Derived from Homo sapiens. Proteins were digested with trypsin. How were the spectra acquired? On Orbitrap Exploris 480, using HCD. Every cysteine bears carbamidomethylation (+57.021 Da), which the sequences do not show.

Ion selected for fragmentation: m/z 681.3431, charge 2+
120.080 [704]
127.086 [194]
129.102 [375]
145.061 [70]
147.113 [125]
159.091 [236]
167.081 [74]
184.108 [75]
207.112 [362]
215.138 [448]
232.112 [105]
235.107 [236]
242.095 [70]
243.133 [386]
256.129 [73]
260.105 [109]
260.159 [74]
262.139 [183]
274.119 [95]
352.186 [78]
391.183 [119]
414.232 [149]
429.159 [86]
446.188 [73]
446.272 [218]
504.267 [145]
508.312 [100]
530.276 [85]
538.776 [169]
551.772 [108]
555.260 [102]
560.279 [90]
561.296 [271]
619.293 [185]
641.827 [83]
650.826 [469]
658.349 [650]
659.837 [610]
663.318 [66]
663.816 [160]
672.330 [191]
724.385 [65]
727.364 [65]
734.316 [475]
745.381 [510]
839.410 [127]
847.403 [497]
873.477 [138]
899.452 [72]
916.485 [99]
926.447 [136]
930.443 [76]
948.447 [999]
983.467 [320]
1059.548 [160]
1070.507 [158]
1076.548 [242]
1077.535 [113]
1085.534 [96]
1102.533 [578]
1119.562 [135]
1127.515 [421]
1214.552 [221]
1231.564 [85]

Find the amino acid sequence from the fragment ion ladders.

From precursor m/z 681.3431 and charge 2+, the neutral mass comes to 1360.672 Da.

Series: y; read from: C-terminus; start: water plus a proton (19.018):
y1 147.113: +128.095 = K
y2 262.139: +115.026 = D
y3 391.183: +129.044 = E
y4 504.267: +113.084 = L/I
y5 619.293: +115.026 = D
y6 734.316: +115.023 = D
y7 847.403: +113.087 = L/I
y8 948.447: +101.044 = T
y9 1119.562: +171.115 = K(+43.01)
Spacing between the final y ion and MH+: 242.12 = possibly E + L/I, or N + Q

b ladder, starting at 1.007 for a proton, read from the N-terminus:
b2 243.133: +242.126 = possibly E + L/I, or K + N
b3 414.232: +171.099 = K(+43.01)

Putting the steps together: [242.126 Da]K(+43.01)TLDDLEDK. This is not a full sequence. L stands for leucine or isoleucine, which have the same mass.

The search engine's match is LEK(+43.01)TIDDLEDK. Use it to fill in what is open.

242.126 Da is LE, whose residues add up to 242.127.
The whole peptide comes to 1360.672 Da, against 1360.672 measured.

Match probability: 90%
Assignments: 147.113: y1 +K, 262.139: y2 +D, 391.183: y3 +E, 504.267: y4 +L, 619.293: y5 +D, 734.316: y6 +D, 847.403: y7 +I, 948.447: y8 +T, 1119.562: y9 +K(+43.01), 560.279: y9 2+, 243.133: b2 +LE, 414.232: b3 +K(+43.01), 129.102: y1-H2O, 930.443: y8-H2O, 1102.533: y9-NH3, 551.772: y9-NH3 2+, 1231.564: y10-NH3, 215.138: a2, 672.330: precursor-H2O 2+